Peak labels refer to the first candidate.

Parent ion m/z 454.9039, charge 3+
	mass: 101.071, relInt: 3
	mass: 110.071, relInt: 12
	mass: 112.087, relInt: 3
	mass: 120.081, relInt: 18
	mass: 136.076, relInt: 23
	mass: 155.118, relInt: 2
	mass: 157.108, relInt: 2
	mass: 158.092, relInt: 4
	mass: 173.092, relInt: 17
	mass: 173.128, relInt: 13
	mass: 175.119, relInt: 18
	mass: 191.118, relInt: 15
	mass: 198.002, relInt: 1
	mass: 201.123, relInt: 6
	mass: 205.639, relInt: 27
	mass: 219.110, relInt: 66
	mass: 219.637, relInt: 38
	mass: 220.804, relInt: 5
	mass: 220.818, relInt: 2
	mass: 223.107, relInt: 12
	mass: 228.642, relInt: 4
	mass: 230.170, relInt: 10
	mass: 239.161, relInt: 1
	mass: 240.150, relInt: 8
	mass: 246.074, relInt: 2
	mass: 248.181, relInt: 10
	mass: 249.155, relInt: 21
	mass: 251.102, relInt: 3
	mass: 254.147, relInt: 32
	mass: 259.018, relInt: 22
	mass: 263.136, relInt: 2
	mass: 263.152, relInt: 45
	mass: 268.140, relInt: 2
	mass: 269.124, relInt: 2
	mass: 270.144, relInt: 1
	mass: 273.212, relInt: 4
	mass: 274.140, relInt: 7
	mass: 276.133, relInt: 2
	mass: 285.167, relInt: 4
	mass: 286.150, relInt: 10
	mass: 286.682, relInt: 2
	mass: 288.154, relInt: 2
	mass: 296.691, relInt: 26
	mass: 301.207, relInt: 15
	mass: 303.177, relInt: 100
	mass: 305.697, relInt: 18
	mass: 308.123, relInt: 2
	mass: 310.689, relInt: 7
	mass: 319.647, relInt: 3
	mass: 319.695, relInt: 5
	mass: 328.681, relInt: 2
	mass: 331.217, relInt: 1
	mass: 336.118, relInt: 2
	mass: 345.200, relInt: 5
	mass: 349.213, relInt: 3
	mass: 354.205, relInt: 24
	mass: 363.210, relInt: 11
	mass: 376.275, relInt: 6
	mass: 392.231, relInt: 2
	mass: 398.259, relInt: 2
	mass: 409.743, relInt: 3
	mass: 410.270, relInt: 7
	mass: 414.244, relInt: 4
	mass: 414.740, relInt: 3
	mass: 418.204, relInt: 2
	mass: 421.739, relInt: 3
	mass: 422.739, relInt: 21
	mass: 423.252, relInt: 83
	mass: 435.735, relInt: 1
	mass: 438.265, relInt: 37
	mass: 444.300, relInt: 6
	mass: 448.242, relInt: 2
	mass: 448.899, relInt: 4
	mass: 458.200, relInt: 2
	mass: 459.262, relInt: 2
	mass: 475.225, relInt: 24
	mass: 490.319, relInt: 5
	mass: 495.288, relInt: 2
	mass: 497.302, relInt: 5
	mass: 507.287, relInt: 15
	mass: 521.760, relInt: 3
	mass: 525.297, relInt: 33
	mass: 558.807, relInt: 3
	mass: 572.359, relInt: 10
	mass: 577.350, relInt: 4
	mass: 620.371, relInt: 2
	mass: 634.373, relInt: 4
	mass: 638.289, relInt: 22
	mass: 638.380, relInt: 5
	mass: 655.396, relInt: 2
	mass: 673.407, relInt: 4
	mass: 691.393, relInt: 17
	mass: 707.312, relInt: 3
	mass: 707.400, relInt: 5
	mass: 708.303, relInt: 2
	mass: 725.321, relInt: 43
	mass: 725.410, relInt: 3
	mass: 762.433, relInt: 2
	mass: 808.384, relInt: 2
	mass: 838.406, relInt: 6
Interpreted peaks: 175.119 y1 | 303.177 y2 | 418.204 y3 | 475.225 y4 | 638.289 y5 | 319.647 y5²⁺ | 725.321 y6 | 838.406 y7 | 301.207 b1 | 438.265 b2 | 219.637 b2²⁺ | 525.297 b3 | 263.152 b3²⁺ | 638.380 b4 | 319.695 b4²⁺ | 725.410 b5 | 363.210 b5²⁺ | 157.108 y1-H2O | 158.092 y1-NH3 | 285.167 y2-H2O | 286.150 y2-NH3 | 458.200 y4-NH3 | 707.312 y6-H2O | 507.287 b3-H2O | 254.147 b3-H2O²⁺ | 620.371 b4-H2O | 310.689 b4-H2O²⁺ | 707.400 b5-H2O | 354.205 b5-H2O²⁺ | 435.735 b6-H2O²⁺ | 521.760 b8-H2O²⁺ | 273.212 a1 | 410.270 a2 | 497.302 a3 | 448.899 p-H2O³⁺ | 173.128 int(SL-CO) | 201.123 int(SL) | 223.107 int(SY-CO) | 251.102 int(SY) | 270.144 int(SLS-H2O) | 288.154 int(SLS) | 308.123 int(SYG) | 336.118 int(YGD) | 101.071 immonium Q | 110.071 immonium H | 112.087 immonium R-NH3 | 136.076 immonium Y | 230.170 whole tag
Proposed peptide: (tmt)-AHSLSYGDQR
Confidence in the match: 99%
Molecular formula: C55[13C]4H92N17[15N]O19 | Precursor error: +0.6 ppm | Explained intensity: 56% | Backbone bonds with an ion: 9 of 9 | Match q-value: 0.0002 | Precursor neutral mass: 1361.690 Da | Order not fixed by the main ion series: none

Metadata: The material is from Oceanidesulfovibrio marinus. Conditions of this sample: run type: fraction series; strain: CS1; material: cells. Cleavage enzyme: trypsin. Peptides were fragmented with HCD and the spectra were recorded on Q Exactive Plus.